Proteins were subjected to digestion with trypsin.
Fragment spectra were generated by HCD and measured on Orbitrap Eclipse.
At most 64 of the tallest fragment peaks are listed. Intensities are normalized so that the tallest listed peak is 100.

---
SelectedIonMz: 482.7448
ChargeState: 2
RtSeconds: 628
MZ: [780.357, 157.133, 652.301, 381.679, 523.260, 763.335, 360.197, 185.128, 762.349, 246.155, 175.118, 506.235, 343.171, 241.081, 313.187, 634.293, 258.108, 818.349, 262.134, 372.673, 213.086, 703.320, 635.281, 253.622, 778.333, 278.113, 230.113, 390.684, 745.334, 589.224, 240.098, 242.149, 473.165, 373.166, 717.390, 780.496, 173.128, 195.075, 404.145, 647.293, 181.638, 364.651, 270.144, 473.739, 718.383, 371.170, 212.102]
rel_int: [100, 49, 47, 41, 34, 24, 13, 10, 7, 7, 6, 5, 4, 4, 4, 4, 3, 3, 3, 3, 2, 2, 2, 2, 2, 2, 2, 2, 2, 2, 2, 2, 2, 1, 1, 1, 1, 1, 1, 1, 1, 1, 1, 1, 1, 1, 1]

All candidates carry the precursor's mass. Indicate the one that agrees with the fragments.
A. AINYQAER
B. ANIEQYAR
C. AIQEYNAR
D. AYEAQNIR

The answer is C.

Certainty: almost certain
Fragment ions: y1+ at 175.118, y2+ at 246.155, y3+ at 360.197, y4+ at 523.260, y4++ at 262.134, y5+ at 652.301, y6+ at 780.357, y6++ at 390.684, b2+ at 185.128, b3+ at 313.187, y3-NH3+ at 343.171, y4-NH3+ at 506.235, y4-NH3++ at 253.622, y5-H2O+ at 634.293, y5-NH3+ at 635.281, y6-H2O+ at 762.349, y6-NH3+ at 763.335, y6-H2O++ at 381.679, a2+ at 157.133, prec-H2O++ at 473.739, int(QE-CO) at 230.113, int(QE-H2O) at 240.098, int(IQ) at 242.149, int(QE) at 258.108, int(YN) at 278.113